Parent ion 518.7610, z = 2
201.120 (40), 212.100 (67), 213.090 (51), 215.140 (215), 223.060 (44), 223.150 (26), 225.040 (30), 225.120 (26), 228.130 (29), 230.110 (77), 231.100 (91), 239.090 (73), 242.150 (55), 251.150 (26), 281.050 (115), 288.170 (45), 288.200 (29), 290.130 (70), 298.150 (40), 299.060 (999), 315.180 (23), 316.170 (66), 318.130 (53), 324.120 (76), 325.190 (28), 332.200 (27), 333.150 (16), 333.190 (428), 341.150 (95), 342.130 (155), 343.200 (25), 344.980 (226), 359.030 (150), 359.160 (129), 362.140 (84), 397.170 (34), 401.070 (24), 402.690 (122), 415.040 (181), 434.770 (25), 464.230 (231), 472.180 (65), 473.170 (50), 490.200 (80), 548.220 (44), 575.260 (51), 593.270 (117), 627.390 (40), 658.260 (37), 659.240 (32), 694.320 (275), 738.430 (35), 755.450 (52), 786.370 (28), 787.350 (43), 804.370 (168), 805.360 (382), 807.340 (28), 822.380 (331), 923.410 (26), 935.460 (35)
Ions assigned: 333.19 -> y2; 464.23 -> y3; 593.27 -> y4; 694.32 -> y5; 822.38 -> y6; 935.46 -> y7; 215.14 -> b2; 343.20 -> b3; 315.18 -> y2-H2O; 575.26 -> y4-H2O; 804.37 -> y6-H2O; 805.36 -> y6-NH3; 402.69 -> y6-H2O²⁺; 325.19 -> b3-H2O
Best hit: TLQTEMWK
Conf.: near certain, 99%
Alternative assignments: none close
Intensity explained: 39% | Organism: Rattus norvegicus | Specificity: one end was not made by the enzyme | Order not fixed by the main ion series: W7-K8

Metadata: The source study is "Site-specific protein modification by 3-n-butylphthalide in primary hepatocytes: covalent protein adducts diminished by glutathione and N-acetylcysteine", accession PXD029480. The sample was prepared from Rattus norvegicus. Primary rat hepatocyte proteins digested and analysed by LC-MS/MS on a Q Exactive HF-X to identify 3-OH-NBP-modified Cys, Lys and Ser sites. Proteolysis was carried out with trypsin. Recorded on Q Exactive HF-X.